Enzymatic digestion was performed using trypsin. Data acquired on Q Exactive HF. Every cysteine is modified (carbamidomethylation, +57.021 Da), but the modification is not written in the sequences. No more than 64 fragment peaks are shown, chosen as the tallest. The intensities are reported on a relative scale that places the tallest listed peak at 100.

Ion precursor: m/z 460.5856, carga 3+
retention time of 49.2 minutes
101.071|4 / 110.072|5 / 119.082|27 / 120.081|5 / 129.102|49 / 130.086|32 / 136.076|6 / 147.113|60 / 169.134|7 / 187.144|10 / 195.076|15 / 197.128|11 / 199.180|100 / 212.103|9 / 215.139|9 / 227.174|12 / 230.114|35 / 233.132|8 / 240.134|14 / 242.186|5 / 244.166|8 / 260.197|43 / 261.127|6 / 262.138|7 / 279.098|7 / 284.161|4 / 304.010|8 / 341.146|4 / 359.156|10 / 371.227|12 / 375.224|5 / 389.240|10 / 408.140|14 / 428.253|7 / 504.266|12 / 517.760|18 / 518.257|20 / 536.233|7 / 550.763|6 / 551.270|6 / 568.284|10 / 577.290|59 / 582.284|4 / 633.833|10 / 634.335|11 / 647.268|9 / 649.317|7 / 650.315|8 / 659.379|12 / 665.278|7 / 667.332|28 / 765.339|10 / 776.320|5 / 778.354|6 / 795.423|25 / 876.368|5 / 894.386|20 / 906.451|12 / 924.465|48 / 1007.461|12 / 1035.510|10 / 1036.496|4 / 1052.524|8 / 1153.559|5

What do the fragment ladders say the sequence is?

Precursor record: m/z 460.5856 | charge 3+ | neutral mass 1378.735 Da.

Stepping through the y ions from the C-terminus, beginning from water plus a proton (19.018):
y1 147.113: +128.095 = K
y2 260.197: +113.084 = L/I
y3 389.240: +129.043 = E
y4 504.266: +115.026 = D
y5 667.332: +163.066 = Y
y6 795.423: +128.091 = K
y7 924.465: +129.042 = E
y8 1052.524: +128.059 = Q
From the final y ion to the full peptide (MH+): 327.22 = an open gap

Sequence with mass gaps: <gap 327.22>QEKYDELK. L stands for leucine or isoleucine, which have the same mass.

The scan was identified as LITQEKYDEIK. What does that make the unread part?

327.22 Da is LIT, whose residues add up to 327.216.
The peptide's calculated mass is 1378.734 Da.

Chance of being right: 99%
Interpreted peaks:
| m/z | ion |
|---|---|
| 199.180 | a2 |
| 147.113 | y1 |
| 577.290 | y9++ |
| 129.102 | y1-H2O |
| 924.465 | y7 |
| 260.197 | y2 |
| 230.114 | int TQ |
| 130.086 | y1-NH3 |
| 667.332 | y5 |
| 795.423 | y6 |
| 518.257 | y8-NH3++ |
| 517.760 | y8-H2O++ |
| 408.140 | int YDE |
| 504.266 | y4 |
| 371.227 | y3-H2O |
| 906.451 | y7-H2O |
| 227.174 | b2 |
| 197.128 | int IT-H2O |
| 634.335 | y10++ isotope |
| 633.833 | y10++ |
| 568.284 | y9-H2O++ |
| 389.240 | y3 |
| 359.156 | int TQE |
| 187.144 | int IT-CO |
| 215.139 | int IT |
| 212.103 | int TQ-H2O |
| 1052.524 | y8 |
| 536.233 | int EKYD |
| 279.098 | int YD |
| 649.317 | y5-H2O |
| 136.076 | immonium Y |
| 242.186 | y2-H2O |
| 101.071 | immonium Q |
| 341.146 | int TQE-H2O |